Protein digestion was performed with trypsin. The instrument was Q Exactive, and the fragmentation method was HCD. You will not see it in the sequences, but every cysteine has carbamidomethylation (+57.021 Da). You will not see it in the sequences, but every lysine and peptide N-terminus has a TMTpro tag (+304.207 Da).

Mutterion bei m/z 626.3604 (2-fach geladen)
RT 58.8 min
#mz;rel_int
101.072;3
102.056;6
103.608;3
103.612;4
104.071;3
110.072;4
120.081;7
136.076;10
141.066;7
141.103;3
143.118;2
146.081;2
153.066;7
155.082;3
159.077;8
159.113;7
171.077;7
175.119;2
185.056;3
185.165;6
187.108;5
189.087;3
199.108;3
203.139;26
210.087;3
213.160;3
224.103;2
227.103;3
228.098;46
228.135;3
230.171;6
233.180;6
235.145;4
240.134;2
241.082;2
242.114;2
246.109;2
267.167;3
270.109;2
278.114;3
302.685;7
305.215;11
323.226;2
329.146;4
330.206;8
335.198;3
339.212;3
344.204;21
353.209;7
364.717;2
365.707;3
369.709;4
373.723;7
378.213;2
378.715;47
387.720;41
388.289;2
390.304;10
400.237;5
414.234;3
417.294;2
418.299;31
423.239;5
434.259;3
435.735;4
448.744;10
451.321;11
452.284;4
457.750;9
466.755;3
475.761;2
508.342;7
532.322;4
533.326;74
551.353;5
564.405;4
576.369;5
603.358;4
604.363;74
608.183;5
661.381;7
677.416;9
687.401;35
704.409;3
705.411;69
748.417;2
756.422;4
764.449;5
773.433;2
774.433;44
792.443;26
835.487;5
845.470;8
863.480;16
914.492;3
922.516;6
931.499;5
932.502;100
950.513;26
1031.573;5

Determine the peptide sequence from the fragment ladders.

The precursor appears at m/z 626.3604 with charge 2+; its neutral mass is 1250.706 Da.

b-ion ladder, read starting at the N-terminus, from a single proton (1.007):
b1 418.299: +417.292 = L/I with the terminal +304.21
b2 533.326: +115.027 = D
b3 604.363: +71.037 = A
b4 705.411: +101.048 = T
b5 792.443: +87.032 = S
b6 863.480: +71.037 = A
b7 950.513: +87.033 = S
Last b ion to MH+ minus water: 283.19 = a stretch that the mass alone does not identify

Together the steps give LDATSAS{283.19}, with each open stretch written as its mass. L = Leu or Ile.

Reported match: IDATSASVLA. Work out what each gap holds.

Gap 283.19 -> VLA (283.190)
Peptide mass: 1250.704 Da (calculated).

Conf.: 99%
Ion assignments:
141.066 → int SA-H2O
159.077 → int SA
159.113 → int SV-CO
171.077 → int TS-H2O
185.165 → int VL-CO
187.108 → int SV
189.087 → int TS
203.139 → y2
213.160 → int VL
228.098 → int SAS-H2O
246.109 → int SAS
305.215 → whole tag
390.304 → a1
418.299 → b1
533.326 → b2
576.369 → a3
604.363 → b3
677.416 → a4
687.401 → b4-H2O
705.411 → b4
764.449 → a5
774.433 → b5-H2O
792.443 → b5
835.487 → a6
845.470 → b6-H2O
863.480 → b6
922.516 → a7
932.502 → b7-H2O
950.513 → b7
1031.573 → b8-H2O